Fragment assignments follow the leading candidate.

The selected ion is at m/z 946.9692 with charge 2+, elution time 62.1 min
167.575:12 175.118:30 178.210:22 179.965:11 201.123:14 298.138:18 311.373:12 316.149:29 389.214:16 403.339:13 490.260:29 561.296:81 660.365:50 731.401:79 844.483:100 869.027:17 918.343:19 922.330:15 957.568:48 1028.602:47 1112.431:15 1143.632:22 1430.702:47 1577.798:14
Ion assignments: 175.12 [y(1)], 201.12 [b(2)], 298.14 [b(3)-H2O], 316.15 [b(3)], 389.21 [y(3)], 490.26 [y(4)], 561.30 [y(5)], 660.37 [y(6)], 731.40 [y(7)], 844.48 [y(8)], 918.34 [b(9)-H2O], 957.57 [y(9)], 1028.60 [y(10)], 1143.63 [y(11)], 1430.70 [y(14)]
Likeliest peptide: LSDFGDDDALLAVATVDR
Est. probability: 99%
Other candidates: none close
PTMs: none
Explained intensity: 83%
Cleavages seen: 13 of 17
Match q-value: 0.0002
From protein: Conserved transmembrane protein (MSMEI_4373, I7G5A6)
Position in protein: 89-106
Order not shown by the fragments: L1-S2, G5-D7, V16-D17

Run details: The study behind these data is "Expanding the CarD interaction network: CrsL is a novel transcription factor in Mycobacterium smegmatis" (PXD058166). The origin of the sample is Mycolicibacterium smegmatis. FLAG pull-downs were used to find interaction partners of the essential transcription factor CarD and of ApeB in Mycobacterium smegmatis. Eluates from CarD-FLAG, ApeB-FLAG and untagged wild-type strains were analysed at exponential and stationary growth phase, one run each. Conditions of this sample: material: cells; genotype: wild type (untagged); time: stationary phase (24 h); medium: Middlebrook 7H9 with 0.2% glycerol and 0.05% Tween 80; extract: anti-FLAG immunoprecipitation eluate. Digest: trypsin. Fragmentation: HCD; instrument: Orbitrap Fusion Lumos.